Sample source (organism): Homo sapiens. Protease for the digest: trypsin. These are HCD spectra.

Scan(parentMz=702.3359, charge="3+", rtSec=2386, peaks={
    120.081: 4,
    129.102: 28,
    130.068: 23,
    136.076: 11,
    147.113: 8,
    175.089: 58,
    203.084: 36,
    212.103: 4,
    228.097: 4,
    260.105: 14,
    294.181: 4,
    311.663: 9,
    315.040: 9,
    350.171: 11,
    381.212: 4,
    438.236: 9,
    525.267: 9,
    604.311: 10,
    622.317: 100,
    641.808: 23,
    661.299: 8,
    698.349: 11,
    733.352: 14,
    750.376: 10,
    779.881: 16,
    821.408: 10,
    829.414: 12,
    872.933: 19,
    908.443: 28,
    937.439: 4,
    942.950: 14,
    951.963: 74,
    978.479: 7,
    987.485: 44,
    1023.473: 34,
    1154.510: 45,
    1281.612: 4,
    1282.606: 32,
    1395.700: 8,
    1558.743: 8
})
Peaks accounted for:
147.113 → y1 +K
294.181 → y2 +F
381.212 → y3 +S
438.236 → y4 +G
525.267 → y5 +S
622.317 → y6 +P
311.663 → y6²⁺
750.376 → y7 +Q
821.408 → y8 +A
908.443 → y9 +S
1023.473 → y10 +D
1154.510 → y11 +M
1282.606 → y12 +K
641.808 → y12²⁺
1395.700 → y13 +L
698.349 → y13²⁺
1558.743 → y14 +Y
779.881 → y14²⁺
829.414 → y15²⁺ +V
872.933 → y16²⁺ +S
951.963 → y18²⁺ +GT
987.485 → y19²⁺ +A
203.084 → b2 +MA
260.105 → b3 +G
129.102 → y1-H2O
604.311 → y6-H2O
733.352 → y7-NH3
942.950 → y18-H2O²⁺
978.479 → y19-H2O²⁺
175.089 → a2
350.171 → SVY internal
120.081 → immonium F
136.076 → immonium Y
Peptide matches:
1. MAGTSVYLKMDSAQPSGSFK (confidence 99%)
Modifications: none
Chemical formula: C91H145N23O30S2
Calculated mass: 2103.9969 Da
Error: -5.2 ppm
Matched intensity: 93%
From protein: L-serine dehydratase/L-threonine deaminase (SDS, P20132)
Species: Homo sapiens
Precursor neutral mass: 2103.986 Da